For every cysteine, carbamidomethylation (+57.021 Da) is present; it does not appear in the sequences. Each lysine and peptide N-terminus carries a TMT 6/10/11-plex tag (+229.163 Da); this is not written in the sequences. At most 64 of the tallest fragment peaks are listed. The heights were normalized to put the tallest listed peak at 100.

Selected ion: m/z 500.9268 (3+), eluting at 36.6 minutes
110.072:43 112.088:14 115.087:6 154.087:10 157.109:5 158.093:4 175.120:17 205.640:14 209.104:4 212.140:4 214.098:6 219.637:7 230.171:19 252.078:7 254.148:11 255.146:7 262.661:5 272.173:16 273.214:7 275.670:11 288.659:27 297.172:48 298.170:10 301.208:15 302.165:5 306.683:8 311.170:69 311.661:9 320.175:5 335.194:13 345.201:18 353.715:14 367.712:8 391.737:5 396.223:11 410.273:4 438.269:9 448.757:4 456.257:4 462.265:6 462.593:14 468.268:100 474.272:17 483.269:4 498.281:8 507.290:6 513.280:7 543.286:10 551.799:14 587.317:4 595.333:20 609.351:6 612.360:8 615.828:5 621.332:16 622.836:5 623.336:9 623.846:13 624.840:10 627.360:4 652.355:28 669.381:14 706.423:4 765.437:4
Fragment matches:
110.07 H immonium
112.09 R-NH3 immonium
157.11 y1-H2O
158.09 y1-NH3
175.12 y1
219.64 b2(2+)
230.17 whole tag
254.15 b3-H3PO4(2+)
255.15 y2-NH3
272.17 y2
273.21 a1
298.17 y5-NH3(2+)
301.21 b1
306.68 y5(2+)
311.17 b4-H3PO4(2+)
335.19 y6(2+)
367.71 b5-H3PO4(2+)
391.74 y7(2+)
396.22 b6-H3PO4(2+)
410.27 a2
438.27 b2
448.76 y8(2+)
468.27 prec-H3PO4(3+)
483.27 y9-H3PO4(2+)
498.28 y4-NH3
507.29 b3-H3PO4
551.80 y10-H3PO4(2+)
595.33 y5-NH3
612.36 y5
621.33 b4-H3PO4
652.36 y6-NH3
669.38 y6
765.44 y7-NH3
First choice: AHS[Phospho]NLGPSRPR, probability 99%
Calculated monoisotopic mass: 1499.7561 Da
Precursor mass error: +1.6 ppm
Backbone bonds with an ion: 8 of 10
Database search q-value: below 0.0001
Source protein: Phosphatidylinositol polyphosphate 5-phosphatase type IV (Inpp5e, Q9JII1)
Location: 234-244
Residues whose order the peaks leave open: P7-R9

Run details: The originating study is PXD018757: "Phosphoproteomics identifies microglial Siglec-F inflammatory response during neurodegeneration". Derived from Mus musculus. Sample conditions: method: TMT labelled, phosphopeptide enrichment, LC-MS/MS. Protein digestion was performed with trypsin. The fragments were produced by HCD.